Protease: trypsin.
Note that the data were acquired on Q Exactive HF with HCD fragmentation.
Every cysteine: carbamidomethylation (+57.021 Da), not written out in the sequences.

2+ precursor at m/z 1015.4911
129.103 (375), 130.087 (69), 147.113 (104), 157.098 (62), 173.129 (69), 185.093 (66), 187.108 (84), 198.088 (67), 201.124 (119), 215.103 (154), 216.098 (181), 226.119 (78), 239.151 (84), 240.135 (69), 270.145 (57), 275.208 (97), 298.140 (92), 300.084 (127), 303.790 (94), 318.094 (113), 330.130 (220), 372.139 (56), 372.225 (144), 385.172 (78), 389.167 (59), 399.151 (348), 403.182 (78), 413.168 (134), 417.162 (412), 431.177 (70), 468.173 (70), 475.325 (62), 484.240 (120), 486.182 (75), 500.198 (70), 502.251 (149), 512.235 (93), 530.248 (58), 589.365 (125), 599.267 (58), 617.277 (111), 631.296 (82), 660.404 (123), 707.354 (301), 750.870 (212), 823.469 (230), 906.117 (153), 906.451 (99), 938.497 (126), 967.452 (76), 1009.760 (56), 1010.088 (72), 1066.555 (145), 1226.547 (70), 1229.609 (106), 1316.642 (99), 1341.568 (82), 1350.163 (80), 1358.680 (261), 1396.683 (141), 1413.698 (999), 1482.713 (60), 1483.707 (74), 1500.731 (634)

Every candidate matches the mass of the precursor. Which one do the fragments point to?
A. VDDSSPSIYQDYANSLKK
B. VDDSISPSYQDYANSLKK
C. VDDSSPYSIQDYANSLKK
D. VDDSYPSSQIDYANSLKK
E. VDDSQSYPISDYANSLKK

B

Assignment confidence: 99%
Annotation: [(147.113, "y1"), (275.208, "y2"), (475.325, "y4"), (589.365, "y5"), (660.404, "y6"), (823.469, "y7"), (938.497, "y8"), (1066.555, "y9"), (1229.609, "y10"), (1316.642, "y11"), (1413.698, "y12"), (707.354, "y12^2"), (1500.731, "y13"), (750.870, "y13^2"), (215.103, "b2"), (330.130, "b3"), (417.162, "b4"), (530.248, "b5"), (617.277, "b6"), (129.103, "y1-H2O"), (130.087, "y1-NH3"), (1396.683, "y12-NH3"), (1482.713, "y13-H2O"), (1483.707, "y13-NH3"), (399.151, "b4-H2O"), (512.235, "b5-H2O"), (599.267, "b6-H2O"), (187.108, "a2"), (389.167, "a4"), (502.251, "a5"), (157.098, "SP-CO internal"), (173.129, "SI-CO internal"), (185.093, "SP internal"), (201.124, "SI internal"), (300.084, "DDS-H2O internal"), (318.094, "DDS internal"), (403.182, "DSIS internal"), (431.177, "DDSI internal")]